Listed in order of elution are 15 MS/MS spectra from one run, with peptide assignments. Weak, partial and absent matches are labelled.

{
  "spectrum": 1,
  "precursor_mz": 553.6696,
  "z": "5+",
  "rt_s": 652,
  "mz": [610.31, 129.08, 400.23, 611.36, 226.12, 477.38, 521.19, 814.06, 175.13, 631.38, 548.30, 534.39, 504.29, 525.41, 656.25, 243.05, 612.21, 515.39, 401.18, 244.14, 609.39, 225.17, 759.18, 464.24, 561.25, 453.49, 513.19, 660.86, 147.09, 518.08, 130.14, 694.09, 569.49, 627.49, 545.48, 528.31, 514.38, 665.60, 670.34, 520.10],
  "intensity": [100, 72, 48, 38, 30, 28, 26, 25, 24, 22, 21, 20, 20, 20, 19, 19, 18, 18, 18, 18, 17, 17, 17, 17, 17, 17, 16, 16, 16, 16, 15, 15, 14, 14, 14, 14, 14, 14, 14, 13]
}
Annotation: y5 610.31, y3 400.23, y5+i 611.36, b2-17 226.12, y8^2 477.38, y15^2 or b16^2 814.06, y1 175.13, y9^2 534.39, b13^2 656.25, b2 243.05, y3+i 401.18, b2-18 or b4-18^2 225.17, y4 513.19
Leading candidate: NQSHMGGANKLN[+0.9840]GDSNANTNKPLPQR
Confidence: 0.65
Lower-ranked matches: N[+0.9840]QSHMGGANKLNGDSNANTNKPLPQR (confidence 0.05); NQSHMGGAN[+0.9840]KLNGDSNANTNKPLPQR (confidence 0.05)

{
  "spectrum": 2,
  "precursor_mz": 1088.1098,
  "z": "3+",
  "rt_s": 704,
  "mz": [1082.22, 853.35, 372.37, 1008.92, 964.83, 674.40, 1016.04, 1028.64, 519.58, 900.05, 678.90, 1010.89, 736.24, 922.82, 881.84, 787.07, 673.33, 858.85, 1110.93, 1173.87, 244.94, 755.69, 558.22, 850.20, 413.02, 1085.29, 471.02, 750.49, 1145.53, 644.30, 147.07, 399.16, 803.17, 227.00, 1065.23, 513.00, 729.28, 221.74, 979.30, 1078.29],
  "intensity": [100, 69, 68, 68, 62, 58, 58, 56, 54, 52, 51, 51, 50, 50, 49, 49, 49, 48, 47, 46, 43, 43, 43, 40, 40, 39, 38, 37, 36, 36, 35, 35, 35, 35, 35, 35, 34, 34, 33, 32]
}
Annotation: y3 372.37, b22^2 or y21^2 1008.92, b20-18^2 900.05, y19^2 922.82, y6 673.33, y17^2 858.85, y5 558.22, y1 147.07, b8 803.17, y22^2 1065.23
Leading candidate: AAEDEGETNGASNGNGAAAEAEN[+0.9840]GNGNDDGEPKK via the M+1 peak
Confidence: 0.30
Lower-ranked matches: AAEDEGETNGASNGNGAAAEAENGN[+0.9840]GNDDGEPKK via the M+1 peak (confidence 0.25); AAEDEGETN[+0.9840]GASNGNGAAAEAENGNGNDDGEPKK via the M+1 peak (confidence 0.05); AAEDEGETNGASN[+0.9840]GNGAAAEAENGNGNDDGEPKK via the M+1 peak (confidence 0.05)

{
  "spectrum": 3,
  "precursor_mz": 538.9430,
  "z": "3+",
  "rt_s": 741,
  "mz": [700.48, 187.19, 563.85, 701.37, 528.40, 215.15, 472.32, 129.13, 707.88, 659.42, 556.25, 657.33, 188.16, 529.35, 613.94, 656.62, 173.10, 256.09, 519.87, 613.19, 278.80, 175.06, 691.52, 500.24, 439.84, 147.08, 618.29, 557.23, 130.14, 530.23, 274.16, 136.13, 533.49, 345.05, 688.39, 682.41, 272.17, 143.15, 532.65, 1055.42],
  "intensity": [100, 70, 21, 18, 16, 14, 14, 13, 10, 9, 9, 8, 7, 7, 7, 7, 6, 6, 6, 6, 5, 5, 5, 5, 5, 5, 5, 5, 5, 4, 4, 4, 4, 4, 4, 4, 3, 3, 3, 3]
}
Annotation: y13^2 700.48, a2 187.19, y10^2 563.85, y9^2 528.40, b2 215.15, b10^2 472.32, y4 556.25, y4^2 278.80, y1 175.06, y4+i 557.23, a3 274.16, y2 272.17, prec-18^3 532.65, y9 1055.42
Leading candidate: TISSVAPSAEDQRPR via the M+1 peak
Confidence: 0.60
Lower-ranked matches: TISSVAPSAEDQ[+0.9840]RPR (confidence 0.15)

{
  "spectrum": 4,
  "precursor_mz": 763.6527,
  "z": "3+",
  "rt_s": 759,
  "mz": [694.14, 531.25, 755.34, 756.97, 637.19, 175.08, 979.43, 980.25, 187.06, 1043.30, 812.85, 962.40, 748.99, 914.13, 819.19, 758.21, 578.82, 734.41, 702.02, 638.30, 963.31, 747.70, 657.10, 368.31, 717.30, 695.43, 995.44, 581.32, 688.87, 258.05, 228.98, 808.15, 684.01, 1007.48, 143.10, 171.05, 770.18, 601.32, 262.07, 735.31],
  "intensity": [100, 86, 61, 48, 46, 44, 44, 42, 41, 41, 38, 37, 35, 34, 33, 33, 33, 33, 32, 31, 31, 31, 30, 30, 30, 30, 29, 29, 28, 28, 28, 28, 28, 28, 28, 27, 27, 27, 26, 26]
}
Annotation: y7 694.14, y6 637.19, y1 175.08, y19^2 812.85, a10 808.15, b17^2 684.01, b12 1007.48, a2 or b3^2 143.10, b2 171.05, y2 262.07
Leading candidate: GLNGGEHGGGNGGGGMGNN[+0.9840]GGGNFSR
Confidence: 0.20
Lower-ranked matches: GLNGGEHGGGN[+0.9840]GGGGMGNNGGGNFSR (confidence 0.20); GLN[+0.9840]GGEHGGGNGGGGMGNNGGGNFSR (confidence 0.20); GLNGGEHGGGNGGGGMGN[+0.9840]NGGGNFSR (confidence 0.10)

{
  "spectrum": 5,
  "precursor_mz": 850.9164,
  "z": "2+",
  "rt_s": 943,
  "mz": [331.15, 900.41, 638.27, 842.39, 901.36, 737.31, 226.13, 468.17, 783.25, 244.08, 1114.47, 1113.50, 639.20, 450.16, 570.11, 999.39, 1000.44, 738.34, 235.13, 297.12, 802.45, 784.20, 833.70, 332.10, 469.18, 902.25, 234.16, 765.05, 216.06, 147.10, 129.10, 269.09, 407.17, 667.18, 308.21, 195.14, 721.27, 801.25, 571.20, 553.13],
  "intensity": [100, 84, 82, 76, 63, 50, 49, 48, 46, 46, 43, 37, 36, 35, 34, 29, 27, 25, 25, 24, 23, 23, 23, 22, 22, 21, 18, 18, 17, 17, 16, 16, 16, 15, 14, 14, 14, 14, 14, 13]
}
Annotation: y3 331.15, y8 900.41, y6 638.27, y7 737.31, y4 468.17, b8-18 783.25, b2 244.08, y10 1113.50, y6+i 639.20, b6-18 570.11, y9 999.39, y7+i 738.34, b3-18 297.12, y2 234.16, a2 or y2-18 216.06, y1 147.10, y1-18 129.10, b8 801.25
Leading candidate: ENAN[+0.9840]GTNVYVGIHPSK
Confidence: 0.90

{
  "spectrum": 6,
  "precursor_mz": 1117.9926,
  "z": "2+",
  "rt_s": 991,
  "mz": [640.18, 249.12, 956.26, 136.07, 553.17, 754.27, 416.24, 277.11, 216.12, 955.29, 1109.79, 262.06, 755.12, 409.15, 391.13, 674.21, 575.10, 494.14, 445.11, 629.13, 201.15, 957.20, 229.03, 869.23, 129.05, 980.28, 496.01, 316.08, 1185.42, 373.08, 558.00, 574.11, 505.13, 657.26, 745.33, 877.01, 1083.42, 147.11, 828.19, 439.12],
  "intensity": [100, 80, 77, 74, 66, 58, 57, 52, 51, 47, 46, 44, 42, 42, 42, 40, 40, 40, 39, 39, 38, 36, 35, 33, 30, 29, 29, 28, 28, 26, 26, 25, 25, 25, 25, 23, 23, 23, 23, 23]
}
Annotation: y6 640.18, a2 249.12, y9 956.26, y5 553.17, y7 754.27, b2 277.11, y2 262.06, y3 409.15, b3 391.13, b6-17 674.21, b5-17 575.10, y9+i 957.20, y8 869.23, y1-18 129.05, y19^2 980.28, y4 496.01, y11 1185.42, b3-18 373.08, b5-18 574.11, b4 505.13, b7-17 745.33, y1 147.11
Leading candidate: YLNNSVANSSTQSN[+0.9840]NSGSFDK
Confidence: 0.55
Lower-ranked matches: YLNNSVAN[+0.9840]SSTQSNNSGSFDK (confidence 0.20); YLNNSVANSSTQSNN[+0.9840]SGSFDK (confidence 0.20)

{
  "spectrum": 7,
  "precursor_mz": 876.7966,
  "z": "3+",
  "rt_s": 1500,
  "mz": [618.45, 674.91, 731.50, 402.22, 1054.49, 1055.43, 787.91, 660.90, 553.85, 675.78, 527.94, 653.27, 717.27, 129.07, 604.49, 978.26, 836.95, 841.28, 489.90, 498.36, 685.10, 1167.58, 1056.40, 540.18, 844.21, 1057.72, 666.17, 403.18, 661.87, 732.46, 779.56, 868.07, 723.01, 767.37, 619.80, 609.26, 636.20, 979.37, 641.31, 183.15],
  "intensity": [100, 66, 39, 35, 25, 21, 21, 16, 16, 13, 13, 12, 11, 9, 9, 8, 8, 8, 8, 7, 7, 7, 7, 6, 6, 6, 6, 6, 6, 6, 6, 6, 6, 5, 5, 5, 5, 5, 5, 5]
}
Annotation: b10^2 618.45, b11^2 674.91, b12^2 731.50, y4 402.22, y10 1054.49, b13^2 787.91, b9^2 553.85, y10^2 527.94, y1-18 129.07, b8 978.26, b7 841.28, b8^2 489.90, b5 685.10, y11 1167.58, y8 844.21, b18^2 1057.72, y4+i 403.18, b8+i 979.37
Leading candidate: YSYRN[+0.9840]GVHQEIILPLSNQIPGTK
Confidence: 0.90

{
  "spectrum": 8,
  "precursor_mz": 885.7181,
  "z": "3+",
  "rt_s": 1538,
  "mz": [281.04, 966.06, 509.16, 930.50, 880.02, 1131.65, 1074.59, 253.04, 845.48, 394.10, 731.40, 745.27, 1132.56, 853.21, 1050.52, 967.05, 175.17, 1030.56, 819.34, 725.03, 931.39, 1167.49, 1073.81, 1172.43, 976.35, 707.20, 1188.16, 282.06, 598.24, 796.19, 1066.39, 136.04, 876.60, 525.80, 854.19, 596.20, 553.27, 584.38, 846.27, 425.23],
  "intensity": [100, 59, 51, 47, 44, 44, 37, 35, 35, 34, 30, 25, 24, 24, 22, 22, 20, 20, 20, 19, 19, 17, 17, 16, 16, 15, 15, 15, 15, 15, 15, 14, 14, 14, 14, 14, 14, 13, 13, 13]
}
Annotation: b2 281.04, y16^2 966.06, b4 509.16, y15^2 930.50, prec-18^3 880.02, y19^2 1131.65, a2 253.04, y13^2 845.48, b3 394.10, y11^2 731.40, b13^2 745.27, b8 853.21, y1 175.17, y17^2 1030.56, y6 819.34, y9 1167.49, y18^2 1073.81, b6-18 707.20, y20^2 1188.16, b11^2 598.24, b7 796.19, y8 1066.39, Imm-Y 136.04, b8+i 854.19, b5 596.20, y4 553.27, y9^2 584.38, y3 425.23
Leading candidate: C[+39.9949]HLDSEAGILDYMTSC[+57.0215]HEQHLR
Confidence: 0.75

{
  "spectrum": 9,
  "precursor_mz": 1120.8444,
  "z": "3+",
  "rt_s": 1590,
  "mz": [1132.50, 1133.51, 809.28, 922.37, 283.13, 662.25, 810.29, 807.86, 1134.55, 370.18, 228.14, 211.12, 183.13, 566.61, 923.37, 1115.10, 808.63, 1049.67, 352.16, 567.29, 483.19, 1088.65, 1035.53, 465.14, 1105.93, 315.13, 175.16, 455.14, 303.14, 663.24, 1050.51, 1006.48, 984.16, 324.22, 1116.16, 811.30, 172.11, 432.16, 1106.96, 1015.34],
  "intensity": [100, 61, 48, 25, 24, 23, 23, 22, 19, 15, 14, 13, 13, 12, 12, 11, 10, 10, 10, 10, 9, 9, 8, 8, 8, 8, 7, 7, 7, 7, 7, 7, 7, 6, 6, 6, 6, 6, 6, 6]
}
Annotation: y9 1132.50, y9+i 1133.51, y6 809.28, y7 922.37, y5 662.25, y6+i 810.29, y14^2 807.86, b2 228.14, b2-17 211.12, y7+i 923.37, b22-18^2 or b22-17^2 1049.67, y9^2 567.29, y8 1035.53, b23-18^2 1105.93, b3 315.13, y1 175.16, y2 303.14, y5+i 663.24, y3 432.16, b21^2 1015.34
Leading candidate: INSSC[+57.0215]GSSPTHNN[+0.9840]GGMGSPGQSLPLIFTEEQR
Confidence: 0.70
Lower-ranked matches: INSSC[+57.0215]GSSPTHN[+0.9840]NGGMGSPGQSLPLIFTEEQR (confidence 0.15)

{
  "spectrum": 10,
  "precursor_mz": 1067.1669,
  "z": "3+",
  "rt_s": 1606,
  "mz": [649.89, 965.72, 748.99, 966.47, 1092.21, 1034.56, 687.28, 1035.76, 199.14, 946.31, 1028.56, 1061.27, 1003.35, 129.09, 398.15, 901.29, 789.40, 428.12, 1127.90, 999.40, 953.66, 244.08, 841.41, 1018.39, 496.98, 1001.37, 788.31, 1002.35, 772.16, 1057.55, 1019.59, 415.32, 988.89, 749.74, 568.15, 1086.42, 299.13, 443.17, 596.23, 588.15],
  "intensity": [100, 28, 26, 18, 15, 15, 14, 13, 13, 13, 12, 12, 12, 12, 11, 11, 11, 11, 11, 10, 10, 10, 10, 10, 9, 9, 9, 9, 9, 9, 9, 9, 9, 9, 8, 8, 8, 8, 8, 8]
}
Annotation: y12^2 649.89, y14^2 748.99, y20^2 1092.21, y19-18^2 1034.56, b10 946.31, prec-18^3 1061.27, y1-18 129.09, b4-18 398.15, b18^2 or y8 901.29, y21^2 1127.90, y7 788.31, b21^2 1057.55
Leading candidate: NSTLMGGEGVAPSNEC[+57.0215]VPTPN[+0.9840]GQINAEEVVK
Confidence: 0.55

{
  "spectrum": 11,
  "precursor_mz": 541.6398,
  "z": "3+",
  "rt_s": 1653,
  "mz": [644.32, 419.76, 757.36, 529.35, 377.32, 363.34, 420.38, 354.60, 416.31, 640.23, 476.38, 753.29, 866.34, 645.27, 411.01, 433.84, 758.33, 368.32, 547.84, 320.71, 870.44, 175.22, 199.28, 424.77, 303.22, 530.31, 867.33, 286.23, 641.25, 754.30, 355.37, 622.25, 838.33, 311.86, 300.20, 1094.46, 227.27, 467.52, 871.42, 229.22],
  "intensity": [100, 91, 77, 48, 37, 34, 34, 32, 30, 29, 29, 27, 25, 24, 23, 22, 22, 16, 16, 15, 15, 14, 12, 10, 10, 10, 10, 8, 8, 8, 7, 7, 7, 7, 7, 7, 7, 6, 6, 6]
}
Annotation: y5 644.32, y6 757.36, y4 529.35, b6^2 377.32, y3 416.31, b5 640.23, b6 753.29, b7 866.34, y5+i 645.27, b3-17 411.01, b7^2 433.84, y6+i 758.33, b6-18^2 368.32, b9^2 547.84, b5^2 320.71, y7 870.44, y1 175.22, b7-18^2 424.77, y2 303.22, y4+i 530.31, b7+i 867.33, y2-17 286.23, b5+i 641.25, b6+i 754.30, b5-18 622.25, b2 300.20, b9 1094.46, y7+i 871.42
Leading candidate: C[+39.9949]RKPDLLLDIIQR
Confidence: 0.70

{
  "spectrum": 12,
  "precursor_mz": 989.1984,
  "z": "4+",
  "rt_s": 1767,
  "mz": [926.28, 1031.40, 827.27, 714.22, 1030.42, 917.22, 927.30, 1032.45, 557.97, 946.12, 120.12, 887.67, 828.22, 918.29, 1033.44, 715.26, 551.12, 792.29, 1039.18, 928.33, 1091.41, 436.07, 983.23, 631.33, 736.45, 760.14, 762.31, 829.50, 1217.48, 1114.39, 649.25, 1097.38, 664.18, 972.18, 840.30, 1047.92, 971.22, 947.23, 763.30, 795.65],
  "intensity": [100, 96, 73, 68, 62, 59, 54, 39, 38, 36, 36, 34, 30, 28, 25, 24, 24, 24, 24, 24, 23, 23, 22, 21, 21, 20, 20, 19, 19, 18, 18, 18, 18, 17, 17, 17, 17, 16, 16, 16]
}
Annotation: y7 926.28, y6 827.27, y5 714.22, y7+i 927.30, b10^2 557.97, Imm-F 120.12, y6+i 828.22, y4 551.12, b20^2 1091.41, y3 436.07, b11^2 631.33, b10 1114.39, b10-17 1097.38, b19^2 1047.92
Leading candidate: ENTDKINAIDFAPN[+0.9840]GEHLISC[+57.0215]SEDDQIVIYDC[+57.0215]EK
Confidence: 0.65

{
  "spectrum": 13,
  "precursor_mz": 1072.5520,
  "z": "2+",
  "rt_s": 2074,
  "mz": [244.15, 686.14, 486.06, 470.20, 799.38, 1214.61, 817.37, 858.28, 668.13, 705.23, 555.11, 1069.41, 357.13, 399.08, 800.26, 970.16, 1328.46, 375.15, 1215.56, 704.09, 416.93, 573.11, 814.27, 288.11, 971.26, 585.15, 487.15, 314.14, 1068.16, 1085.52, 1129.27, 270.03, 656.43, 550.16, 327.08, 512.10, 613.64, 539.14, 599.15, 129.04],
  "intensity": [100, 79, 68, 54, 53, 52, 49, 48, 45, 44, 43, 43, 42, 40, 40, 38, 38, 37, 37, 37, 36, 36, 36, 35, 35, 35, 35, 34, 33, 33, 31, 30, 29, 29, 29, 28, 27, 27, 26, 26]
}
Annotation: y2 244.15, b5-18 486.06, y4 470.20, b8-18 799.38, y12 1214.61, b8 817.37, y3 or b4-18 357.13, b4 375.15, b6-18 573.11, y6 656.43, y11^2 550.16, y1-18 129.04
Leading candidate: SSEAESLIIN[+0.9840]GIDSAADLLPK
Confidence: 0.95

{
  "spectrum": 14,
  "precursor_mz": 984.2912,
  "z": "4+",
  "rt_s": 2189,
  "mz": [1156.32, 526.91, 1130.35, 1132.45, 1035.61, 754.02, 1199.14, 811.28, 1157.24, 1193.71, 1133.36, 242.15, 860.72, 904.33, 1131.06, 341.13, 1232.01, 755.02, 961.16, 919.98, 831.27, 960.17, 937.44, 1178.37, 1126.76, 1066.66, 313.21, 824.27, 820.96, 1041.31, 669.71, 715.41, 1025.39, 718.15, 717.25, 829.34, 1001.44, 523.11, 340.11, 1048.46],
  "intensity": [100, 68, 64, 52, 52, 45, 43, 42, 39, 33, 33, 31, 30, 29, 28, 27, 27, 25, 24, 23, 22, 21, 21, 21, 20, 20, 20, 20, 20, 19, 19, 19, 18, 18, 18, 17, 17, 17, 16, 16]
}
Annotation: y32^3 1156.32, y9^2 526.91, y21^2 1130.35, y31^3 1132.45, y29^3 or y9-17 1035.61, y21^3 754.02, y15^2 811.28, b11 1193.71, b3 242.15, y16^2 860.72, y17^2 904.33, b4 341.13, y34^3 1232.01, b8 831.27, a4 313.21, y12^2 669.71, y19^2 1025.39, b6-17 523.11
Leading candidate: AGIVQAC[+57.0215]MPQHANSPLPLELSVIGLGLN[+0.9840]GERPLLLVR
Confidence: 0.85

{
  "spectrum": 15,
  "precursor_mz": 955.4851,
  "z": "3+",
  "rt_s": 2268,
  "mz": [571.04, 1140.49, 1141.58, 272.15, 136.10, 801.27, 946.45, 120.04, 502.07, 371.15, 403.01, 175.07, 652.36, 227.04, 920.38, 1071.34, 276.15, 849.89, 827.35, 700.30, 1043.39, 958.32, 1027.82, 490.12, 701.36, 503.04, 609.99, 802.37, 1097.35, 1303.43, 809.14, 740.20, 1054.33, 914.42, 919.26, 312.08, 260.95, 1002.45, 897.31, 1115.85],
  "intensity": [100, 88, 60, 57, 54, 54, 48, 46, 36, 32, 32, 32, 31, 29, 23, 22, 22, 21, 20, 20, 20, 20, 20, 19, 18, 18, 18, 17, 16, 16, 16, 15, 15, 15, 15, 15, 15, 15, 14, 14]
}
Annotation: y5 571.04, y10 1140.49, y10+i 1141.58, y2 272.15, Imm-Y 136.10, y7 801.27, Imm-F 120.04, b5 502.07, y3 371.15, y1 175.07, y11^2 652.36, b10 1071.34, b8-18 827.35, y6 700.30, y9 1043.39, b9 958.32, y7+i 802.37, y11 1303.43, b7-18 740.20, b10-17 1054.33, y8 914.42, b3-18 312.08, y15^2 or y8-17 897.31
Leading candidate: ELSN[+0.9840]GQQSLLFQVDYPEITESIVPR via the M+1 peak
Confidence: 0.85

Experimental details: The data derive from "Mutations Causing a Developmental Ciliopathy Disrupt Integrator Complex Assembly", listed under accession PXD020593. Species listed for the study: Drosophila melanogaster and Homo sapiens. The protease here was trypsin. Note that the instrument was Orbitrap Fusion. MS2 resolution: low (0.5 m/z tolerance).